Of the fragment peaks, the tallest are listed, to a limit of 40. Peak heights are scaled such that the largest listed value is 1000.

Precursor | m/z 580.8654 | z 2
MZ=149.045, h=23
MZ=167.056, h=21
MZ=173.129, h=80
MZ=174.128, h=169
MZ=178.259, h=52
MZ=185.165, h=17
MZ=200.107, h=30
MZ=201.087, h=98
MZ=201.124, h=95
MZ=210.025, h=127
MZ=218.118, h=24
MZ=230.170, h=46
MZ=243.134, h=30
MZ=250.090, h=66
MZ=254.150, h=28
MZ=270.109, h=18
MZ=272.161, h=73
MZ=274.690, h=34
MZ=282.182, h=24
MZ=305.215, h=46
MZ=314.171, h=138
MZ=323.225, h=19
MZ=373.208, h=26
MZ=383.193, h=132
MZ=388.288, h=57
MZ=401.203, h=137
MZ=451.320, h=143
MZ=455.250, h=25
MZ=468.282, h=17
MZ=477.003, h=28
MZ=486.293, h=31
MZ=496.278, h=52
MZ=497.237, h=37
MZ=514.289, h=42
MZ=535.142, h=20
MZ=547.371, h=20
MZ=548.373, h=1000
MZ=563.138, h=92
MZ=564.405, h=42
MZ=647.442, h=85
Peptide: SIAELVPK[+304.2071] (almost certain)
Elemental formula: C47[13C]7H94N10[15N]2O15
Theoretical neutral mass: 1159.7137 Da
Precursor error: +2.2 ppm
Matched intensity: 69%
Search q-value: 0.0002
Protein match: V-type proton ATPase subunit d 1 (Atp6v0d1, P51863)
Position in protein: 121-128
Taxon: Mus musculus
Neutral mass: 1159.716 Da
Residues the ladder does not order: S1-I2
What each peak is: 173.129 (a2); 201.087 (internal AE); 201.124 (b2); 243.134 (internal EL); 254.150 (b3-H2O); 272.161 (b3); 305.215 (cleaved tag); 314.171 (internal IAE); 373.208 (a4); 383.193 (b4-H2O); 401.203 (b4); 451.320 (y1); 486.293 (a5); 496.278 (b5-H2O); 514.289 (b5); 548.373 (y2); 647.442 (y3)

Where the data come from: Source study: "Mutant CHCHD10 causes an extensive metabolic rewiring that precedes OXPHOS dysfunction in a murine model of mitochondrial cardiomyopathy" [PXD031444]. The sample originates from Mus musculus. Recorded for this sample: material: heart. Protease: trypsin. Run on Orbitrap Fusion Lumos, fragmented with HCD.